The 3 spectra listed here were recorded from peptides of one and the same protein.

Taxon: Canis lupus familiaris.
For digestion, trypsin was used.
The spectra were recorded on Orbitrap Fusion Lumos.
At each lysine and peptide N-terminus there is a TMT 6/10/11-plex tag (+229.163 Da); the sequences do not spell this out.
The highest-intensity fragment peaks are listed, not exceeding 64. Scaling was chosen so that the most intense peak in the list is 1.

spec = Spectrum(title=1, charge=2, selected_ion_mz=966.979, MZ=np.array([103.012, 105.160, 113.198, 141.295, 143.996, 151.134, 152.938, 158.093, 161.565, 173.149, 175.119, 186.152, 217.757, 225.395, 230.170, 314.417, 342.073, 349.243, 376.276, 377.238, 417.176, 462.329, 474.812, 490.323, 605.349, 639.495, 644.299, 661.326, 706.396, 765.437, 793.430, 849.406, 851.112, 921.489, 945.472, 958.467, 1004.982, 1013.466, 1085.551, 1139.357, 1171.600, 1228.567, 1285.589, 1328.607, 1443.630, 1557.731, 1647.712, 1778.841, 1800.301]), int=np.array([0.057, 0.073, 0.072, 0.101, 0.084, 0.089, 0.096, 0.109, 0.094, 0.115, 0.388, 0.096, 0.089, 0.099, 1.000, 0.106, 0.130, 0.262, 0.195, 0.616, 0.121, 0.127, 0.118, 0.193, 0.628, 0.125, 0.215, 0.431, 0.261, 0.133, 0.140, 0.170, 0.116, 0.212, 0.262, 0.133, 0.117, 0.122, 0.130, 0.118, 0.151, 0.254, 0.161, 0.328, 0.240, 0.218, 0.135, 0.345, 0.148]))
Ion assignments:
| m/z | ion |
|---|---|
| 158.093 | y1-NH3 |
| 175.119 | y1 |
| 230.170 | whole tag |
| 349.243 | a1 |
| 377.238 | b1 |
| 462.329 | a2 |
| 490.323 | b2 |
| 605.349 | b3 |
| 644.299 | y7-NH3 |
| 661.326 | y7 |
| 706.396 | b4 |
| 765.437 | a5 |
| 793.430 | b5 |
| 849.406 | y9 |
| 921.489 | b6 |
| 958.467 | p-NH3++ |
| 1328.607 | y13 |
| 1443.630 | y14 |
Suggested sequence: FLDTSQYSTPGSSSAR [99%]

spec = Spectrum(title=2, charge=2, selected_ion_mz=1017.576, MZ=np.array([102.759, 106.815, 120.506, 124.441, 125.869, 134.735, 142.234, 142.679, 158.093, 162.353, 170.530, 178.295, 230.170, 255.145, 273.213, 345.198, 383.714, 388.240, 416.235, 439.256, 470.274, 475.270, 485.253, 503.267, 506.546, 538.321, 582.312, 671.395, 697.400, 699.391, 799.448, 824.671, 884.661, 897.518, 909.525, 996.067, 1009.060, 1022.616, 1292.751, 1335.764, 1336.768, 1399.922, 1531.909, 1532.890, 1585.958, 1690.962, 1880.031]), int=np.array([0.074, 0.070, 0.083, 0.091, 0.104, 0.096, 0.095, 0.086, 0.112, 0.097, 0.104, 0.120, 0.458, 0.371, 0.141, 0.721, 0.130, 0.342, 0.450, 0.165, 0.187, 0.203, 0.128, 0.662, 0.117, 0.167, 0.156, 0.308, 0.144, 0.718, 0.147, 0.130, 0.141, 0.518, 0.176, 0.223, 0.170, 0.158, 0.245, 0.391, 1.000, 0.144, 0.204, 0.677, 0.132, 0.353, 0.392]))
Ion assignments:
| m/z | ion |
|---|---|
| 158.093 | y1-NH3 |
| 230.170 | whole tag |
| 255.145 | y2-NH3 |
| 345.198 | b1 |
| 388.240 | a2 |
| 416.235 | b2 |
| 439.256 | int. PLID |
| 470.274 | y4 |
| 475.270 | a3 |
| 485.253 | b3-H2O |
| 503.267 | b3 |
| 538.321 | int. PLIDV |
| 582.312 | b4-H2O |
| 671.395 | a5 |
| 697.400 | y6 |
| 699.391 | b5 |
| 897.518 | y8 |
| 909.525 | b7 |
| 1009.060 | p-NH3++ |
| 1022.616 | b8 |
| 1335.764 | y12 |
Suggested sequence: DASPVPLIDVTNLPTPR [99%]

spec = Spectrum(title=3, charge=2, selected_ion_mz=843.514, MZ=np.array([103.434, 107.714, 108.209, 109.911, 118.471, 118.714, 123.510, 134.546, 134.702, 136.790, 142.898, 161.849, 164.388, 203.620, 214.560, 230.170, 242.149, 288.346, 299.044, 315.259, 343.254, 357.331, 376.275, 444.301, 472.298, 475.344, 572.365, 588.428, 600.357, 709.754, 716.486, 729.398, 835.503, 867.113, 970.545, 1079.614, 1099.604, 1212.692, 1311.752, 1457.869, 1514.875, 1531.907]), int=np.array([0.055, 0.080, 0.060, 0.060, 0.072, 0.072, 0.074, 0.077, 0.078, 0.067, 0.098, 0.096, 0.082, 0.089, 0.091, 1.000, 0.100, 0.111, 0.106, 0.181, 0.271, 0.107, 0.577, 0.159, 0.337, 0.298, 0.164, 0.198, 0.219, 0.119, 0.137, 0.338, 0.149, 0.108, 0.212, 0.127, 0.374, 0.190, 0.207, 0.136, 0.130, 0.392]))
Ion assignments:
| m/z | ion |
|---|---|
| 230.170 | whole tag |
| 242.149 | int. LQ |
| 315.259 | a1 |
| 343.254 | b1 |
| 376.275 | y1 |
| 444.301 | a2 |
| 472.298 | b2 |
| 475.344 | y2 |
| 572.365 | a3 |
| 588.428 | y3 |
| 600.357 | b3 |
| 716.486 | y4 |
| 729.398 | b4 |
| 970.545 | b6 |
Suggested sequence: LEQELQQIVK [99%]

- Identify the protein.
  Exocyst complex component Sec8 (EXOC4, A0A8C0QCD5).

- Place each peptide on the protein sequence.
  DASPVPLIDVTNLPTPR (246-262), FLDTSQYSTPGSSSAR (264-279), LEQELQQIVK (326-335).

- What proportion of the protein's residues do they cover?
  They cover 43 of 997 residues (4%).